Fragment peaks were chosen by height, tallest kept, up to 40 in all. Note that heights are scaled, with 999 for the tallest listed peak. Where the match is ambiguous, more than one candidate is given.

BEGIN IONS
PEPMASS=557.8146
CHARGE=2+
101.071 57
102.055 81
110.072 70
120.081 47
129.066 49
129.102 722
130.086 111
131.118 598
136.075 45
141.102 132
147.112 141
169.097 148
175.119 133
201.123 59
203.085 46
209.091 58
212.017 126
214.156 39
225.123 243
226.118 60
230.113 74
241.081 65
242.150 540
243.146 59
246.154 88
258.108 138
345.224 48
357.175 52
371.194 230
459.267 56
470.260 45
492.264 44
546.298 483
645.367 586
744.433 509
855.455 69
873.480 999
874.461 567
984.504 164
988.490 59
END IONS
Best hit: IQEVVSNIGR
Match confidence: 99%
Could also be: none
Explained intensity: 58% | Bond coverage: 7 of 9 | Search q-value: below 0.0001 | Protein: ATP synthase F1 subunit gamma (atpG, A0AC62A0Q9) | Neutral mass: 1113.615 Da | Order not fixed by the main ion series: I1-Q2, I8-G9
Annotated peaks:
101.071	imm(Q)
102.055	imm(E)
175.119	y_1
214.156	a_2
225.123	b_2-NH3
230.113	int QE-CO
242.150	b_2
258.108	int QE
345.224	y_3
357.175	int QEV
371.194	b_3
459.267	y_4
470.260	b_4
492.264	y_9-H2O^2+
546.298	y_5
645.367	y_6
744.433	y_7
873.480	y_8
984.504	y_9-NH3

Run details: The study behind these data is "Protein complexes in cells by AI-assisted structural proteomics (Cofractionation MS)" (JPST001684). The sample was obtained from Bacillus subtilis subsp. subtilis str. 168. Sample conditions: strain: 168. Cleavage enzyme: trypsin. The instrument in this experiment was Q Exactive.